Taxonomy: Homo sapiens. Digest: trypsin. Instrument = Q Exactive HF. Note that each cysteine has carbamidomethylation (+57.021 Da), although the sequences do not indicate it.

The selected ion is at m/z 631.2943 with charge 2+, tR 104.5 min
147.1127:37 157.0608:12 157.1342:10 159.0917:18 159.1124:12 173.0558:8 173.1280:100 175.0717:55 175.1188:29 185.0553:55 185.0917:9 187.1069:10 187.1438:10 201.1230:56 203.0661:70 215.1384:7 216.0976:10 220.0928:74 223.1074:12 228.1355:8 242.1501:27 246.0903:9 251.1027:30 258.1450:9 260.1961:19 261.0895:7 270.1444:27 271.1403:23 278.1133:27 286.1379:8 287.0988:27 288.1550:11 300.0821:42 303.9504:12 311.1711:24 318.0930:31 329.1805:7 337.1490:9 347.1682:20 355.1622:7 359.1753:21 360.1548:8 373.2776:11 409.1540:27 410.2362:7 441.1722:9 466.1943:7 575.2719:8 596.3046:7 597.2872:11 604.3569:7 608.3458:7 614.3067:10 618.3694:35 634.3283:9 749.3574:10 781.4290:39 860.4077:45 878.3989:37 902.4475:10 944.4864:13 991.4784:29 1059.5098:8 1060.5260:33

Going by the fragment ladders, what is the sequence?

Given a precursor m/z of 631.2943 and a charge of 2+, the neutral mass equals 1260.574 Da.

From the C-terminus, the y series, with water plus one proton (19.018) as its origin:
y1 147.1127: +128.0949 = K
y2 260.1961: +113.0834 = L/I
y3 373.2776: +113.0815 = L/I
y5 618.3694: +245.0918 = perhaps M + N (order unknown)
y6 781.4290: +163.0596 = Y
y7 944.4864: +163.0574 = Y
y8 1059.5098: +115.0234 = D
From the final y ion to the full peptide (MH+): 202.07 = perhaps A + M, or D + S (order unknown)

b ladder from the N-terminus, baseline proton = 1.007:
b2 203.0661: +202.0588 = perhaps A + M, or D + S (order unknown)
b3 318.0930: +115.0269 = D

The steps fix <202.0588>DYY<245.0918>LLK, where a mass stands for residues that they leave open. L is written for L/I.

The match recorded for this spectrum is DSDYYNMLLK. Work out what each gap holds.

Gap 202.0588 -> DS (202.059)
Gap 245.0918 -> NM (245.083)
The peptide's calculated mass is 1260.570 Da.

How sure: very high
Ions assigned: 147.1127: y1, 260.1961: y2, 373.2776: y3, 618.3694: y5, 781.4290: y6, 944.4864: y7, 1059.5098: y8, 203.0661: b2, 318.0930: b3, 185.0553: b2-H2O, 300.0821: b3-H2O, 175.0717: a2, 359.1753: int. NML, 409.1540: int. YNM